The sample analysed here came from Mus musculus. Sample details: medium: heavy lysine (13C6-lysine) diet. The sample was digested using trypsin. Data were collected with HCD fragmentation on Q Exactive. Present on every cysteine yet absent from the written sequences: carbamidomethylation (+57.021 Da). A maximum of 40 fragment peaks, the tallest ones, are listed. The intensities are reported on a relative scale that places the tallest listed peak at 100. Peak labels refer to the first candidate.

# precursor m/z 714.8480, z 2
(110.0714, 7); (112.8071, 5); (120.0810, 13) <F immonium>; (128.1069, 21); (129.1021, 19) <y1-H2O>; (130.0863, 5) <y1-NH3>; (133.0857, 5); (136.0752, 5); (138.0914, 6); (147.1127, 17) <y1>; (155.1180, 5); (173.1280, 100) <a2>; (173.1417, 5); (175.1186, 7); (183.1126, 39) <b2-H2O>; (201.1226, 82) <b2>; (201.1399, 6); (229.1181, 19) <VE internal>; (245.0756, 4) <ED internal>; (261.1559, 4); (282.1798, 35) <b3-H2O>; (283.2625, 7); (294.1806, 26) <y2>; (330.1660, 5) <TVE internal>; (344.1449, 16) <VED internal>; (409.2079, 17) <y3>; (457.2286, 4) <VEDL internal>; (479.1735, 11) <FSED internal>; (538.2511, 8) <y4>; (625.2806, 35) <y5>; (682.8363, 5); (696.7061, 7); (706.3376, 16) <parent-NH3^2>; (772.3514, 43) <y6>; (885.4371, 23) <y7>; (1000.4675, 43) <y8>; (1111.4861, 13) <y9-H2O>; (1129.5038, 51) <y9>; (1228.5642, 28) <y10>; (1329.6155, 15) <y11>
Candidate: VTVEDLFSEDFK 99%
Calculated monoisotopic mass: 1427.6820 Da | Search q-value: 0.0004 | Source protein: A-type potassium channel modulatory protein DPP6 (Dpp6, Q9Z218) | Position in protein: 70-81 | Taxon: Mus musculus | Observed mass: 1427.681 Da | Order not shown by the fragments: none